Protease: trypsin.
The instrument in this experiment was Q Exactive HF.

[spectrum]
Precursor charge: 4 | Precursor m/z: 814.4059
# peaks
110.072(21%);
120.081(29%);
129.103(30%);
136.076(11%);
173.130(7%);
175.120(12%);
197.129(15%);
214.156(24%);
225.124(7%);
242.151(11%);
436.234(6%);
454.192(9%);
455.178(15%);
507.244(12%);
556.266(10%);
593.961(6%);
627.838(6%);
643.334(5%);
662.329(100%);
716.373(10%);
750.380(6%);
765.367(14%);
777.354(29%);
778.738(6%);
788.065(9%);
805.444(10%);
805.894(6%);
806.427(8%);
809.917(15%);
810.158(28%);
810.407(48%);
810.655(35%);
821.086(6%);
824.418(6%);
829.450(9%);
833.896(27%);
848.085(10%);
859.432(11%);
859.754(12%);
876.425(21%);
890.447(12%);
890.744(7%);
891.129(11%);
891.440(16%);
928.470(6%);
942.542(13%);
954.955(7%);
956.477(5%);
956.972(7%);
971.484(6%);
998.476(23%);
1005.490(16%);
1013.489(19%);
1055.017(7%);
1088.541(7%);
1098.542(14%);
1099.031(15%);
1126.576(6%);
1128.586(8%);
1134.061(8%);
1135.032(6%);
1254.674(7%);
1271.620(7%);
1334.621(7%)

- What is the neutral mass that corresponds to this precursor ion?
  3253.594 Da, the result of (m/z minus 1.00728) times 4.

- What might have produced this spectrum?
  1) QLDDLKGAFASLSELHC[+57.0215]DKLHVDPENFR | very strong

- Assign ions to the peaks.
  175.12: y(1); 436.23: y(3); 662.33: y(5); 777.35: y(6); 876.43: y(7); 1013.49: y(8); 507.24: y(8)²⁺; 1126.58: y(9); 1254.67: y(10); 627.84: y(10)²⁺; 765.37: y(12)²⁺; 833.90: y(13)²⁺; 556.27: y(13)³⁺; 890.45: y(14)²⁺; 593.96: y(14)³⁺; 954.96: y(15)²⁺; 998.48: y(16)²⁺; 1055.02: y(17)²⁺; 1098.54: y(18)²⁺; 1134.06: y(19)²⁺; 1271.62: y(22)²⁺; 848.09: y(22)³⁺; 928.47: y(24)³⁺; 242.15: b(2); 225.12: b(2)-NH3; 454.19: b(4)-H2O; 455.18: b(4)-NH3; 824.42: b(8)-NH3; 971.48: b(9)-NH3; 1128.59: b(11)-H2O; 214.16: a(2); 809.92: p-H2O⁴⁺; 810.16: p-NH3⁴⁺; 110.07: immonium H; 120.08: immonium F; 810.41: p-NH3⁴⁺+i; 810.66: p-NH3⁴⁺+2i

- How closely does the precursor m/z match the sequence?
  Computed m/z 814.4029, giving +3.6 ppm error.

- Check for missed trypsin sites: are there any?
  The missed-cleavage count is 2, with no cut after K6 and K19.

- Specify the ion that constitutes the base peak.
  The m/z 662.329 peak is y(5), meaning the last 5 residues (PENFR), charge 1+.

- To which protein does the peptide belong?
  Hemoglobin fetal subunit beta (P02081, Bos taurus), residues 76 to 103.